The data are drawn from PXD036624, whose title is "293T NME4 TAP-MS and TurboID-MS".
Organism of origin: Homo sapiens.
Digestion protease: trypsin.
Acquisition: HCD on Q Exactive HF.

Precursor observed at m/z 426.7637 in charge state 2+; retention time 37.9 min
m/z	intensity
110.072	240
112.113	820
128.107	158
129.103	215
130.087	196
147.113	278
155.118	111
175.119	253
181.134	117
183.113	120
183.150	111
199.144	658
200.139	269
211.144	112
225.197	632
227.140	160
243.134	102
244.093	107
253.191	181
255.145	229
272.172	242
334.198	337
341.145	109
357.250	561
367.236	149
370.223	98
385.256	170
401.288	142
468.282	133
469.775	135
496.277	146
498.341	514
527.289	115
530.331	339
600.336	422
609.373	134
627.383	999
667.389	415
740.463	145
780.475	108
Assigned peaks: 112.113: a1, 129.103: y1-H2O, 130.087: y1-NH3, 147.113: y1, 225.197: a2, 253.191: b2, 341.145: internal NEP, 357.250: y3, 367.236: b3, 468.282: y4-H2O, 496.277: b4, 600.336: y5
Proposed peptides:
* (+26.02)-ILNEPLK 0.85
* something unlisted 0.15
PTMs: an acetaldehyde adduct on the N-terminus; Calculated mass: 851.5117 Da; Share of listed intensity explained: 37%; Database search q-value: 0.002; Protein: Small ribosomal subunit protein uS2m (MRPS2, Q9Y399); Protein positions: 62-68; Species: Homo sapiens; Observed mass: 851.513 Da; Order not shown by the fragments: I1-L2, P5-L6